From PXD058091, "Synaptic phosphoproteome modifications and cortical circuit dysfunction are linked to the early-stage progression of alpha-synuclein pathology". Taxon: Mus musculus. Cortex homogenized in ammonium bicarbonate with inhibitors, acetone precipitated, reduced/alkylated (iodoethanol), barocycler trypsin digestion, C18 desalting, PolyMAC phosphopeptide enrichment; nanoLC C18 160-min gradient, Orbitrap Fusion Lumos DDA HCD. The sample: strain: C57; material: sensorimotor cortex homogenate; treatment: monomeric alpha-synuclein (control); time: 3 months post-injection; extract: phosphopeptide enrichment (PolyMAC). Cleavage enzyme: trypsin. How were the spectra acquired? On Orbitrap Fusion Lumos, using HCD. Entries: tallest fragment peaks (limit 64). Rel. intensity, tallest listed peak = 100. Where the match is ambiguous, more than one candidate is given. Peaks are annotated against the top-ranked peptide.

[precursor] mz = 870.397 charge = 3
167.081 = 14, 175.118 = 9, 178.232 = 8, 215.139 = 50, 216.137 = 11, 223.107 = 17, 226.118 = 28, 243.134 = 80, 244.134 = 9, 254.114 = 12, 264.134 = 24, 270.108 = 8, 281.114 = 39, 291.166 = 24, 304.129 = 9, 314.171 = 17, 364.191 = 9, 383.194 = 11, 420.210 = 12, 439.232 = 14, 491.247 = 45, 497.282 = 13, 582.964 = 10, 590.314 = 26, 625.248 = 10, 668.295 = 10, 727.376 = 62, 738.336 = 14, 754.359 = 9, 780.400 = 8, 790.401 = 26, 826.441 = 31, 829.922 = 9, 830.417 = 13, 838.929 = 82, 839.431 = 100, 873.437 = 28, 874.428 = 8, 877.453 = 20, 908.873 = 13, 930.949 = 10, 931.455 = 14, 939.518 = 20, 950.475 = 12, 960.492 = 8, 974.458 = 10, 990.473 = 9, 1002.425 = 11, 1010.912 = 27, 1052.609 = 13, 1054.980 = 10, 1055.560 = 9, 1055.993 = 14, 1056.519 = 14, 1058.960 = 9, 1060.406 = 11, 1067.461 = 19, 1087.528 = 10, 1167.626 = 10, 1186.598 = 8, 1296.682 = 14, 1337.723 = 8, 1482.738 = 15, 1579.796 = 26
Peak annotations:
m/z 839.431: y16²⁺ 13C
m/z 838.929: y16²⁺
m/z 243.134: b2
m/z 727.376: y7
m/z 215.139: a2
m/z 491.247: y5
m/z 826.441: y8
m/z 873.437: y17-H3PO4²⁺
m/z 1579.796: y15
m/z 590.314: y6
m/z 790.401: y15²⁺
m/z 291.166: y3
m/z 939.518: y9
m/z 314.171: b3
m/z 1482.738: y14
m/z 1296.682: y12
m/z 931.455: y18-H3PO4²⁺ 13C
m/z 1055.993: y20-H3PO4²⁺
m/z 1052.609: y10
m/z 830.417: y16-NH3²⁺
m/z 420.210: y4
m/z 383.194: b4-H2O
m/z 216.137: y2-H2O
m/z 625.248: internal PPGEED
m/z 930.949: y18-H3PO4²⁺
m/z 364.191: y7²⁺
m/z 829.922: y16-H2O²⁺
Candidate sequences:
* LEASYSDS[Phospho]PPGEEDLLVHVAEGSK - 0.99
Modified residues: phosphorylation on S8 | Elemental formula: C109H170N27O45P | Calculated mass: 2608.1582 Da | Share of listed intensity explained: 62% | Cleavages seen: 14 of 23 | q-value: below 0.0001 | Measured neutral mass: 2608.169 Da | Residues the ladder does not order: L1-E2, S4-S8, G11-E12, E13-D14, G22-K24